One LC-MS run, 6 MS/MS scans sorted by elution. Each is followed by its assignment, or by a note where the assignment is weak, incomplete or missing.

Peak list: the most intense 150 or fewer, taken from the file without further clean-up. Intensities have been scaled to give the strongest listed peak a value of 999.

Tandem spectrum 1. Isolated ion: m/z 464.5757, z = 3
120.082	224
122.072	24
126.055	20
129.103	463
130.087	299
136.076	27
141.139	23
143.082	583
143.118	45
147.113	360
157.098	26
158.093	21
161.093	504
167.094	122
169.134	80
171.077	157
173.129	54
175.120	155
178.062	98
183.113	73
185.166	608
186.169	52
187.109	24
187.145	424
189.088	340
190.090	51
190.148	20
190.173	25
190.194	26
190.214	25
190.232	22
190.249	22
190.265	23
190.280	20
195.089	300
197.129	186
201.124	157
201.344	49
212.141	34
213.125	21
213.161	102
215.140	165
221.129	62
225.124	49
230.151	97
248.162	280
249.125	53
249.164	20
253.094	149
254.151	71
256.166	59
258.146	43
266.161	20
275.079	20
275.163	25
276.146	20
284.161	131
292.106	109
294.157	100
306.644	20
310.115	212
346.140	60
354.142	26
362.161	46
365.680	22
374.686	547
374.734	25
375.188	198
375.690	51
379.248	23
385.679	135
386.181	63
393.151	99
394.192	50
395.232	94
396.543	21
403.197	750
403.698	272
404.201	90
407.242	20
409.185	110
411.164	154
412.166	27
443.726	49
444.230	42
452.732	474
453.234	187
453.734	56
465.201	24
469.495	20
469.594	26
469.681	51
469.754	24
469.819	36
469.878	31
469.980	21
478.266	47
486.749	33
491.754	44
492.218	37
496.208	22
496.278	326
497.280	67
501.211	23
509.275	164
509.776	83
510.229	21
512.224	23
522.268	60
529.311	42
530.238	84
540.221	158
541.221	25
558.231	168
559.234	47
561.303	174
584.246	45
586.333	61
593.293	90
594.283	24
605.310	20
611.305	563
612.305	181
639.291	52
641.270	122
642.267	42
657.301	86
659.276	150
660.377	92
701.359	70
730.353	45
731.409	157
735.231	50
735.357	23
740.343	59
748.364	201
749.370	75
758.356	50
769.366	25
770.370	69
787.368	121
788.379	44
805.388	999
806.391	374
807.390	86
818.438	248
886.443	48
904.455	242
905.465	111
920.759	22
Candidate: none found

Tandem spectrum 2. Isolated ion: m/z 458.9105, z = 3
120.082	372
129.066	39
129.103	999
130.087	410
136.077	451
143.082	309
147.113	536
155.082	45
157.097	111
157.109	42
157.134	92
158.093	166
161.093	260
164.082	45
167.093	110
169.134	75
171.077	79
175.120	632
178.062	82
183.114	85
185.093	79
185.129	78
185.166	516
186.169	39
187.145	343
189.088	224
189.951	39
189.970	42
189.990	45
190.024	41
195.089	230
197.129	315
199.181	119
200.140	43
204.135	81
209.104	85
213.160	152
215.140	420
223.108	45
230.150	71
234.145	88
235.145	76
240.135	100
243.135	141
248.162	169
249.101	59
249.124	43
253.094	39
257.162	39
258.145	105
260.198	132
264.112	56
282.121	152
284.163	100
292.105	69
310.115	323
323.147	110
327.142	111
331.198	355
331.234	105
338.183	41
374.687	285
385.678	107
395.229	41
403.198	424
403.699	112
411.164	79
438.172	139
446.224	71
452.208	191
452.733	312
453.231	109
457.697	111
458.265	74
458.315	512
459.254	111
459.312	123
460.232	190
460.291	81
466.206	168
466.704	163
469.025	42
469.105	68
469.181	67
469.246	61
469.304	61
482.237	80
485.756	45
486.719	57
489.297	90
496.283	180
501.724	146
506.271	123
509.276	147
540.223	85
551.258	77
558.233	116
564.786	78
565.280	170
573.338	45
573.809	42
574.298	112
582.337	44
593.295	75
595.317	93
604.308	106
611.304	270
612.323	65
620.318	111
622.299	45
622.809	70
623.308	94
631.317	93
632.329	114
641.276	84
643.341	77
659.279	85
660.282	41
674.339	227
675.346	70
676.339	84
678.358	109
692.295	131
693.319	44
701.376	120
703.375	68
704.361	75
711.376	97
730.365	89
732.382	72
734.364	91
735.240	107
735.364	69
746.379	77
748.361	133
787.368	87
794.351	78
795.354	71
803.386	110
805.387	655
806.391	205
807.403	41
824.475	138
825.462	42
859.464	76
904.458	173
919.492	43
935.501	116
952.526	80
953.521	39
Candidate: LN[+0.9840]GHQLENHALK
Match confidence: strong
Cleavages seen: 9 of 11
Fragment matches:
ion	m/z
y1-H2O	129.103
y1-NH3	130.087
y1	147.113
a3	258.145
y2	260.198
y3	331.234
b5	551.258
y10++	573.809
y5	582.337
y11-NH3++	622.809
y11-NH3++ isotope	623.308
y11++	631.317
y6	711.376
y7	824.475
y8-NH3	935.501
y8	952.526

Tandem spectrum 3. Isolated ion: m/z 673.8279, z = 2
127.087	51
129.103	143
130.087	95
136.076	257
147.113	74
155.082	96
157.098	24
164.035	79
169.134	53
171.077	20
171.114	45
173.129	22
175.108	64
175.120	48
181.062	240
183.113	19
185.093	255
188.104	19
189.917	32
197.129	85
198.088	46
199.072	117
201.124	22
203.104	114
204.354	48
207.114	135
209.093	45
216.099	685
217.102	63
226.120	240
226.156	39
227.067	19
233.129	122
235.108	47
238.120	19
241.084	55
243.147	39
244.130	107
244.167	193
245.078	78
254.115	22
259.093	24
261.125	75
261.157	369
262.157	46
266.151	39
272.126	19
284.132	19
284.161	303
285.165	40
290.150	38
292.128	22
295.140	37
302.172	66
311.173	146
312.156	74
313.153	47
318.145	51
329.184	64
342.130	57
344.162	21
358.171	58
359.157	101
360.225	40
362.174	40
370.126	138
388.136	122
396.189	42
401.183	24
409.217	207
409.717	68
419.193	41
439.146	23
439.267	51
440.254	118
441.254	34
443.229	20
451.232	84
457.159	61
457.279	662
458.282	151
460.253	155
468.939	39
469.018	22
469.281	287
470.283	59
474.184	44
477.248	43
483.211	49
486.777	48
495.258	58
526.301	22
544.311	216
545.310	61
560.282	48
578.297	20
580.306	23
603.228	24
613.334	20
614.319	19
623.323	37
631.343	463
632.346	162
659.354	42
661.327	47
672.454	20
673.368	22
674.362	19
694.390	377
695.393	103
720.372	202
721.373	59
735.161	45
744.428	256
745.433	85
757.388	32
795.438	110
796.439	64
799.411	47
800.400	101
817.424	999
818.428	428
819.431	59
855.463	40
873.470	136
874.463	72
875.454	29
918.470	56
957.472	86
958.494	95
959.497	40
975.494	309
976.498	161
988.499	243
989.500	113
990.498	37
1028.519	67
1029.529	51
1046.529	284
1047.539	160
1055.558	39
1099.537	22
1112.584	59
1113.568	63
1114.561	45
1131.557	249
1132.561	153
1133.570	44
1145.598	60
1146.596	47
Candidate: SQE[+14.0157]DEISSPVNK
Match confidence: strong
Cleavages seen: 10 of 11; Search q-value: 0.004
Fragment matches:
ion	m/z
y1-H2O	129.103
y1-NH3	130.087
y1	147.113
a2	188.104
b2-H2O	198.088
b2-NH3	199.072
b2	216.099
b2 isotope	217.102
y2-H2O	243.147
y2-NH3	244.130
SSP-H2O internal	254.115
y2	261.157
y2 isotope	262.157
SPV-H2O internal	266.151
SSP internal	272.126
SPV internal	284.161
SPV internal isotope	285.165
PVN internal	311.173
b3-NH3	342.130
b3	359.157
y3	360.225
E[+14.0157]DE-H2O internal	370.126
E[+14.0157]DE internal	388.136
y4-H2O	439.267
y4-NH3	440.254
y4-NH3 isotope	441.254
b4-NH3	457.159
y4	457.279
y4 isotope	458.282
b4	474.184
y5-H2O	526.301
y5	544.311
y5 isotope	545.310
b5	603.228
y6-H2O	613.334
y6-NH3	614.319
y6	631.343
y6 isotope	632.346
y7	744.428
y7 isotope	745.433
y8-H2O	855.463
y8	873.470
y9	988.499
y9 isotope	989.500
y9 2nd isotope	990.498
y10	1131.557
y10 isotope	1132.561
y10 2nd isotope	1133.570

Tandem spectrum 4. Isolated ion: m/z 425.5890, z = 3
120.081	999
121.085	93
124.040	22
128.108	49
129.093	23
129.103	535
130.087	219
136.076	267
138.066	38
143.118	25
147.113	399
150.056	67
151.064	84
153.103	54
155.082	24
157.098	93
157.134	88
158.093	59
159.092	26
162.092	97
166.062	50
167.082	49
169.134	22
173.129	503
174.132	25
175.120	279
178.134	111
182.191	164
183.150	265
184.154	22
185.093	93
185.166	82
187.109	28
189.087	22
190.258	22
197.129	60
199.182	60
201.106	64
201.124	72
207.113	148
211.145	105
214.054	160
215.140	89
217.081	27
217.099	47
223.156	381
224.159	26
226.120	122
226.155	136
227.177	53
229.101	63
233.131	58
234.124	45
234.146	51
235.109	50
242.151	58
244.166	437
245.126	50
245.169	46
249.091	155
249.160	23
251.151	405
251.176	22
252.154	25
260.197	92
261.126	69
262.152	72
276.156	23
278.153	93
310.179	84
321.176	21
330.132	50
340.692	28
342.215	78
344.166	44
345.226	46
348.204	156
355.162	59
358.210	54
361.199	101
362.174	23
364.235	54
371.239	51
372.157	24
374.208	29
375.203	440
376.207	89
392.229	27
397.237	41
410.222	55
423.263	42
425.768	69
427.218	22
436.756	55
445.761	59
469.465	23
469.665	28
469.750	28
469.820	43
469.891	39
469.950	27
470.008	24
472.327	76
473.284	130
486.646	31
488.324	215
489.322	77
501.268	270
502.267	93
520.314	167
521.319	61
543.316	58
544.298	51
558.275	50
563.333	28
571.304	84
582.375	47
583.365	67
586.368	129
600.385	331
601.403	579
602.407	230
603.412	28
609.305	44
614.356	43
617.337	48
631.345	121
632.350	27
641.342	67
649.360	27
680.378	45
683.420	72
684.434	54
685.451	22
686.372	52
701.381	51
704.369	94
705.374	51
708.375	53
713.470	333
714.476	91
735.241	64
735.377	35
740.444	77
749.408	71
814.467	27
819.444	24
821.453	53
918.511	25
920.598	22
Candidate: PLHIKDDVLPK
Match confidence: moderate
Fragment matches:
ion	m/z
y1-H2O	129.103
y1-NH3	130.087
y1	147.113
a2	183.150
a2 isotope	184.154
b2	211.145
y2-H2O	226.155
y2	244.166
y2 isotope	245.169
b3	348.204
b7++	410.222
y6	686.372
y7	814.467
b7	819.444
b8	918.511

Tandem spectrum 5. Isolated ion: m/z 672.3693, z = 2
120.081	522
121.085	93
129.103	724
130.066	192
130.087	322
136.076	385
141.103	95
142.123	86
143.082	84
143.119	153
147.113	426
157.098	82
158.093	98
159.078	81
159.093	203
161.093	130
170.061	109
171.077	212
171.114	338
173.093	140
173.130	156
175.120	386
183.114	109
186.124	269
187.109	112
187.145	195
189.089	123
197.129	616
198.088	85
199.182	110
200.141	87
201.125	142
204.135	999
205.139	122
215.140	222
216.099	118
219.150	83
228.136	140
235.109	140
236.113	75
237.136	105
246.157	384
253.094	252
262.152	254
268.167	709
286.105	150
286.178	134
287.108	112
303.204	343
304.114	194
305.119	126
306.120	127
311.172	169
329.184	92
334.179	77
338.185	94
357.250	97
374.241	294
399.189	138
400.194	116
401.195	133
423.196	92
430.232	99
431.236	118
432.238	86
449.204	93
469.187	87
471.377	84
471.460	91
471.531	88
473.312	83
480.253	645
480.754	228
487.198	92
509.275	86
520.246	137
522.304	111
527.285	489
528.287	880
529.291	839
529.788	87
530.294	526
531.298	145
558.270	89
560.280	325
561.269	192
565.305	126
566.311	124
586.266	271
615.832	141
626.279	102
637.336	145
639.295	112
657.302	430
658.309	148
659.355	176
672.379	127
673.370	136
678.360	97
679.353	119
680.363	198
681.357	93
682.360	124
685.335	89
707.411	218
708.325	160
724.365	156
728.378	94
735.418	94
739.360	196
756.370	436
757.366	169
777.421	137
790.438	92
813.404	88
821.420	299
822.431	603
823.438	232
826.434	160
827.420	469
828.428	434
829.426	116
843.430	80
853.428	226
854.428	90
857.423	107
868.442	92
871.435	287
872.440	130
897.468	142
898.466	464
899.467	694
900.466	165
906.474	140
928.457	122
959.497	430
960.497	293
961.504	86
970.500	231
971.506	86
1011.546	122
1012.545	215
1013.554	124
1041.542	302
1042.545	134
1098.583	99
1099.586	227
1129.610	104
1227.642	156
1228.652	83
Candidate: ITAVHDSFVAVGK
Match confidence: very strong
Cleavages seen: 12 of 12; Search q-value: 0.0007
Fragment matches:
ion	m/z
immonium F	120.081
immonium F isotope	121.085
y1-H2O	129.103
y1-NH3	130.087
y1	147.113
y2-H2O	186.124
y2-NH3	187.109
a2	187.145
b2-H2O	197.129
y2	204.135
y2 isotope	205.139
b2	215.140
AVG internal	228.136
b3-H2O	268.167
b3	286.178
y3	303.204
SFV internal	334.179
y4	374.241
DSFV internal	449.204
y5	473.312
y9++	480.253
y9++ isotope	480.754
HDSF internal	487.198
b5	522.304
y11++	565.305
y12++	615.832
b6	637.336
y7	707.411
b7	724.365
y8	822.431
y8 isotope	823.438
b8-H2O	853.428
b8-H2O isotope	854.428
b8	871.435
b8 isotope	872.440
y9	959.497
y9 isotope	960.497
y9 2nd isotope	961.504
b9	970.500
b9 isotope	971.506
b10	1041.542
b10 isotope	1042.545
y11	1129.610

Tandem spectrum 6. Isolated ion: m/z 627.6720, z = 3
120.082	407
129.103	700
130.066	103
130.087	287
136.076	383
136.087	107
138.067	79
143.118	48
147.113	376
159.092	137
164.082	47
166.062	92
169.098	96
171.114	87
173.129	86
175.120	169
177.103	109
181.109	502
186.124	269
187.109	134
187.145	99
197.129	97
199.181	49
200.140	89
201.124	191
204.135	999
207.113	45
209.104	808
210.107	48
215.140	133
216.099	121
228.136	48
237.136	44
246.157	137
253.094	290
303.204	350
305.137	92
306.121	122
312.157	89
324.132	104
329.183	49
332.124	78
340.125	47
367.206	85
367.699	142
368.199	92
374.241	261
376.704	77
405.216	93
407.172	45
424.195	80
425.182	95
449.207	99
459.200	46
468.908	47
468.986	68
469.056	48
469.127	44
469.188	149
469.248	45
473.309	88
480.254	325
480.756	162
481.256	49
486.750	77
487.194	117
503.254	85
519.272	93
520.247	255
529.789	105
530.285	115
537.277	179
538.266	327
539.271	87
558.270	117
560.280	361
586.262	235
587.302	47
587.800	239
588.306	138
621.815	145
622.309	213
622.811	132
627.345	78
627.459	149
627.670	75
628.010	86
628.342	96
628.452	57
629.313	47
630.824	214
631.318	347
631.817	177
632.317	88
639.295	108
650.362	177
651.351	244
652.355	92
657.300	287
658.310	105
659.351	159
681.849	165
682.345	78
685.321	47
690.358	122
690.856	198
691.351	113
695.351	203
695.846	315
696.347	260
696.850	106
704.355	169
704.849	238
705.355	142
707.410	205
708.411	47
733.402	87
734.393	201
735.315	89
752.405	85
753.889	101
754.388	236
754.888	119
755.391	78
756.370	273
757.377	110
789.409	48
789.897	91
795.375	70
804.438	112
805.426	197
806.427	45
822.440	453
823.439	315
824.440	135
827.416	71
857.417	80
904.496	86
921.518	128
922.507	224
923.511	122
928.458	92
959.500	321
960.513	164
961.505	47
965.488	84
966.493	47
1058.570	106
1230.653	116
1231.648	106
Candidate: HAN[+0.9840]TLITAVHDSFVAVGK
Match confidence: very strong
Cleavages seen: 16 of 17; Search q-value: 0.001
Fragment matches:
ion	m/z
immonium F	120.082
y1-H2O	129.103
y1-NH3	130.087
AV-CO internal	143.118
y1	147.113
AV internal	171.114
a2	181.109
y2-H2O	186.124
y2-NH3	187.109
TL-CO internal	187.145
TL-H2O internal	197.129
y2	204.135
b2	209.104
b2 isotope	210.107
TL internal	215.140
AVG internal	228.136
VH internal	237.136
HD internal	253.094
y3	303.204
b3-H2O	306.121
b3	324.132
HDS internal	340.125
b7-H2O++	367.699
b7-H2O++ isotope	368.199
y4	374.241
b7++	376.704
SFVA internal	405.216
b4-H2O	407.172
b4	425.182
DSFV internal	449.207
y5	473.309
y9++	480.254
y9++ isotope	480.756
y9++ 2nd isotope	481.256
HDSF internal	487.194
b5-H2O	520.247
y10++	529.789
b10++	530.285
b5	538.266
b5 isotope	539.271
b11++	587.800
b11++ isotope	588.306
b12-H2O++	622.309
b12-H2O++ isotope	622.811
precursor+++	627.670
precursor+++ isotope	628.010
precursor+++ 2nd isotope	628.342
b12++	631.318
b12++ isotope	631.817
b12++ 2nd isotope	632.317
b6	651.351
b6 isotope	652.355
b13-H2O++	695.846
b13-H2O++ isotope	696.347
b13-H2O++ 2nd isotope	696.850
b13++	704.849
b13++ isotope	705.355
y7	707.410
y7 isotope	708.411
b7-H2O	734.393
b7	752.405
b14++	754.388
b14++ isotope	754.888
b14++ 2nd isotope	755.391
b15++	789.897
y8-H2O	804.438
b8-H2O	805.426
b8-H2O isotope	806.427
y8	822.440
y8 isotope	823.439
y8 2nd isotope	824.440
b9-H2O	904.496
b9	922.507
b9 isotope	923.511
y9	959.500
y10	1058.570
y12	1230.653
y12 isotope	1231.648

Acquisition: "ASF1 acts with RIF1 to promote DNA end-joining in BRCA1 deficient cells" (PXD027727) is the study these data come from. The biological source of the sample is Homo sapiens. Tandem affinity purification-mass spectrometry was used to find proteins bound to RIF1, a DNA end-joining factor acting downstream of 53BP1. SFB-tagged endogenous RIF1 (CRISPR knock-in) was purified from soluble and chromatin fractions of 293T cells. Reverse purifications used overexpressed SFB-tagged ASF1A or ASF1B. Sample details: strain: HEK293T; material: cells; genotype: SFB tag knock-in at endogenous RIF1 N-terminus; treatment: bait: SFB-RIF1; extract: chromatin fraction, tandem affinity purification. The digestion used trypsin. The fragmentation method was HCD, and the measurements were made on Q Exactive HF.